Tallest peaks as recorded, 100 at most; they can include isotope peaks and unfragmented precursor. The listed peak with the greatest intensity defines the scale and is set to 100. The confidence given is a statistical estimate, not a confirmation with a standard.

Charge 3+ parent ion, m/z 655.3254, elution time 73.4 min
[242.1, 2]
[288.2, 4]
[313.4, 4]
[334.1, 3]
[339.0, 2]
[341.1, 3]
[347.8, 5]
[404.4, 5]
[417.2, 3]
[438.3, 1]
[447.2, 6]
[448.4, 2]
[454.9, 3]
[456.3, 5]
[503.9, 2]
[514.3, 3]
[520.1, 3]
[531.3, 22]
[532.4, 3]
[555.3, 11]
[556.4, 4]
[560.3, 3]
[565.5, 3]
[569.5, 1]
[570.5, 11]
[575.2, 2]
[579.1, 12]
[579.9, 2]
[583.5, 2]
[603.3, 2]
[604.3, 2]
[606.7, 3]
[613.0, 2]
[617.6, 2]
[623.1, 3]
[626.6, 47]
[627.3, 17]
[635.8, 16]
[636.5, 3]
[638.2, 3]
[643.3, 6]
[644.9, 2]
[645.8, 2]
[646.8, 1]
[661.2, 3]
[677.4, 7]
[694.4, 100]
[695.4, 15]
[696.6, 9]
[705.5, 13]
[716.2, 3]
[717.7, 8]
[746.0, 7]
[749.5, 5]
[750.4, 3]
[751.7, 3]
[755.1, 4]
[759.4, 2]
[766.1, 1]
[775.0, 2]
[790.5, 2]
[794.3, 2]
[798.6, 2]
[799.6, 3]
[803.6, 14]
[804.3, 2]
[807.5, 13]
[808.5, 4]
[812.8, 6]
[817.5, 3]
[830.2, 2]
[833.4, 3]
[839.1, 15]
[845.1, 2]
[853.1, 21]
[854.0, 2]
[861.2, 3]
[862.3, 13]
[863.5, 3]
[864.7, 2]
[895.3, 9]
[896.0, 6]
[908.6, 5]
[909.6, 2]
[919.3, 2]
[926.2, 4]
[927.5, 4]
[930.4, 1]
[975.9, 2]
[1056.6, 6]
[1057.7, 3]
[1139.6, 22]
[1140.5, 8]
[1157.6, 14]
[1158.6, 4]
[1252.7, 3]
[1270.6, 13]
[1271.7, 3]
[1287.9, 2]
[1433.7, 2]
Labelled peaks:
288.2: y2 +IR
417.2: y3 +E
531.3: y4 +N
694.4: y5 +Y
347.8: y5²⁺
807.5: y6 +I
908.6: y7 +T
705.5: y12²⁺
755.1: y13²⁺ +V
862.3: y15²⁺ +VD
456.3: b5
555.3: b6 +V
927.5: b10
1056.6: b11 +E
1157.6: b12 +T
579.1: b12²⁺
1270.6: b13 +I
635.8: b13²⁺
1433.7: b14 +Y
839.1: b16²⁺ +NE
895.3: b17²⁺ +I
514.3: y4-NH3
803.6: y14-H2O²⁺
853.1: y15-H2O²⁺
1139.6: b12-H2O
570.5: b12-H2O²⁺
626.6: b13-H2O²⁺ or b7
532.4: y4 iso1
556.4: b6 iso1
695.4: y5 iso1
808.5: y6 iso1
909.6: y7 iso1
1057.7: b11 iso1
1140.5: b12-H2O iso1
1158.6: b12 iso1
1271.7: b13 iso1
ID: AGIVDVAGDEETIYNEIR, 99%
Monoisotopic mass: 1962.9535 Da
Mass error: +0.5 ppm
Explained intensity: 69%
Bonds covered: 11 of 17
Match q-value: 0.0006
Protein's organism: Butyrivibrio fibrisolvens
Neutral mass: 1962.954 Da

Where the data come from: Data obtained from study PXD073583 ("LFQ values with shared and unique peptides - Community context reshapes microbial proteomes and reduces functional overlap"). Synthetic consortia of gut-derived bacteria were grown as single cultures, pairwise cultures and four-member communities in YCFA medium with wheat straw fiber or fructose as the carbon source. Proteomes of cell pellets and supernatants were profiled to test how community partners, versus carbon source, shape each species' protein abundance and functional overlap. Experimental condition: medium: YCFA medium. Proteolysis: trypsin. Ion dissociation was performed by CID. Fragment masses are of low resolution, good to about 0.5 m/z.